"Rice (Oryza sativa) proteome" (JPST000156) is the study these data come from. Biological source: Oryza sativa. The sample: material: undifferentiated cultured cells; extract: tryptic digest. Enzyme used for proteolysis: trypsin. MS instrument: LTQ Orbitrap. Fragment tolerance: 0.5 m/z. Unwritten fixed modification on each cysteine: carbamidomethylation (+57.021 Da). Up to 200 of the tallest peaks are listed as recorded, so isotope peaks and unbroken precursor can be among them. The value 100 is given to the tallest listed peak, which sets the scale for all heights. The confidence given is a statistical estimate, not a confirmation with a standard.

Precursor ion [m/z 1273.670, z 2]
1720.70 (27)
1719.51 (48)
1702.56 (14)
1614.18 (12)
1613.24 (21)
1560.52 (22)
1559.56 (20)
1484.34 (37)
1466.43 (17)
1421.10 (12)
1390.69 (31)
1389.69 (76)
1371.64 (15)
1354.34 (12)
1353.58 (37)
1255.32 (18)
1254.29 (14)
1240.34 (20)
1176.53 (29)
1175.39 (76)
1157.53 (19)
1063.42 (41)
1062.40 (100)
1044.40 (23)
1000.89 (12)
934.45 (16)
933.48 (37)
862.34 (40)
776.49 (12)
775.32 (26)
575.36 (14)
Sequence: VSALVDEICGLTLIEASSLTDALR, 90%
Chemical formula: C109H188N28O39S; Calculated monoisotopic mass: 2545.3309 Da; Share of listed intensity explained: 71%; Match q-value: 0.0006
Explained peaks:
ion	m/z
y_5+	575.36
y_7+	775.32
y_7+ iso1	776.49
y_8+	862.34
y_9+	933.48
y_9+ iso1	934.45
b_10+	1044.40
y_10+	1062.40
y_10+ iso1	1063.42
b_11+	1157.53
y_11+	1175.39
y_11+ iso1	1176.53
b_13-H2O+	1353.58
b_13+	1371.64
y_13+	1389.69
y_13+ iso1	1390.69
y_15+	1559.56
y_15+ iso1	1560.52